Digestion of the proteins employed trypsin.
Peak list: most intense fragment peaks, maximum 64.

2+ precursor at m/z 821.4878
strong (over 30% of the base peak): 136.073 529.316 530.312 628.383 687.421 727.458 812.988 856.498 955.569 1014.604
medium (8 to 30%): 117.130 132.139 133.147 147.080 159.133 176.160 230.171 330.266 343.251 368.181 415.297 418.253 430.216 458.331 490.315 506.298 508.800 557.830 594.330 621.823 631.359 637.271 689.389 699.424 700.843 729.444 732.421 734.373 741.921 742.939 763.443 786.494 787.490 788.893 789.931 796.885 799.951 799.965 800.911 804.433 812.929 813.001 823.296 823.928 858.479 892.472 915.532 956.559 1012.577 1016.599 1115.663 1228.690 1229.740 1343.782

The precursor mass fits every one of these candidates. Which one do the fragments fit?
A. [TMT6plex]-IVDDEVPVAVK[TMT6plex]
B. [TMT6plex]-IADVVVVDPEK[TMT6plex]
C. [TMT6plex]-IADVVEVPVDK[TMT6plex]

Option C. How many b and y ions match? 1 for A, 7 for B and 11 for C.

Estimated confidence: 99%
Peak assignments:
y4: 687.421
y5: 786.494
y6: 915.532
y7: 1014.604
y9: 1228.690
b1: 343.251
b3: 529.316
b4: 628.383
b5: 727.458
b6: 856.498
b7: 955.569
precursor-NH3++: 812.988
whole tag: 230.171